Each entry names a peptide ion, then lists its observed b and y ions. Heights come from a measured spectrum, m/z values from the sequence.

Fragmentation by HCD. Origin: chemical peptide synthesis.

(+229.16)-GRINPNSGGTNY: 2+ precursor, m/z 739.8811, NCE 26
182.0812; 30 [y_1]
296.1241; 90 [y_2]
441.2614; 80 [b_6^2]
443.2928; 50 [b_2]
484.7774; 70 [b_7^2]
513.2881; 50 [b_8^2]
541.7988; 70 [b_9^2]
556.3768; 40 [b_3]
592.3227; 250 [b_10^2]
598.2467; 40 [y_6]
649.3442; 1000 [b_11^2]
670.4198; 300 [b_4]
809.3424; 210 [y_8]
881.5154; 110 [b_6]
923.3854; 40 [y_9]
968.5475; 80 [b_7]
1025.5690; 70 [b_8]
1082.5905; 110 [b_9]
1183.6381; 100 [b_10]
1297.6810; 40 [b_11]

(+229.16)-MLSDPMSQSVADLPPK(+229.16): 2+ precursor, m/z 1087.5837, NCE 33
361.2107; 120 [b_1]
376.2757; 300 [y_1]
473.3285; 150 [y_2]
474.2948; 100 [b_2]
561.3268; 80 [b_3]
570.3813; 1000 [y_3]
676.3537; 760 [b_4]
683.4653; 310 [y_4]
773.4065; 20 [b_5]
798.4922; 40 [y_5]
869.5294; 60 [y_6]
904.4470; 60 [b_6]
968.5978; 20 [y_7]
991.4790; 40 [b_7]
1055.6299; 30 [y_8]
1119.5376; 30 [b_8]
1206.5696; 30 [b_9]
1305.6381; 20 [b_10]
1376.6752; 20 [b_11]
1491.7020; 80 [b_12]
1498.8137; 40 [y_12]
1604.7861; 50 [b_13]

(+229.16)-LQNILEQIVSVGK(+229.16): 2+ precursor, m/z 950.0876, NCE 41
343.2543; 530 [b_1]
376.2757; 220 [y_1]
433.2972; 640 [y_2]
471.3128; 520 [b_2]
532.3656; 230 [y_3]
585.3558; 1000 [b_3]
619.3976; 500 [y_4]
698.4398; 600 [b_4]
718.4661; 310 [y_5]
811.5239; 370 [b_5]
831.5501; 130 [y_6]
940.5665; 390 [b_6]
959.6087; 80 [y_7]
1068.6251; 370 [b_7]
1088.6512; 80 [y_8]
1181.7091; 120 [b_8]
1201.7354; 70 [y_9]
1280.7776; 60 [b_9]
1314.8195; 10 [y_10]
1367.8096; 30 [b_10]
1428.8623; 10 [y_11]